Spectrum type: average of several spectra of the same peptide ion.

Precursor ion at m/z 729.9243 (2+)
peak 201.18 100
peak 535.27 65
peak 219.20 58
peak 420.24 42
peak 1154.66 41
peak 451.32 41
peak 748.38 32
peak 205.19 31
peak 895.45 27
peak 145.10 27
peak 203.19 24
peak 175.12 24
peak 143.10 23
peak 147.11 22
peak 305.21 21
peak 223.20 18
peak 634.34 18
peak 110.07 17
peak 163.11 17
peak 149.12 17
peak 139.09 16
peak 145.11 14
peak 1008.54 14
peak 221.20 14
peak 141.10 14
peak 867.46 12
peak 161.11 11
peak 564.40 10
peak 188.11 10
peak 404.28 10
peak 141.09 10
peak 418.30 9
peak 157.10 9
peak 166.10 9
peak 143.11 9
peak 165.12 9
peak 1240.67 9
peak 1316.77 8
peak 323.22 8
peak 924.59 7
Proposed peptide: (itraq8)-DDVNFLK(itraq8)
Reliability: 0.99
Other possibilities: none
Elemental formula: C52[13C]14H107N15[15N]2O19 | Calculated monoisotopic mass: 1457.8340 Da | Explained intensity: 33% | Cleavages seen: 6 of 6 | Organism: Escherichia coli
Assigned peaks:
intact tag	305.21
b1	420.24
y1	451.32
b2	535.27
y2	564.40
b3	634.34
b4	748.38
a5	867.46
b5	895.45
y5	924.59
b6	1008.54

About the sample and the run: The biological material was derived from Escherichia coli. Fragment ions were generated by HCD.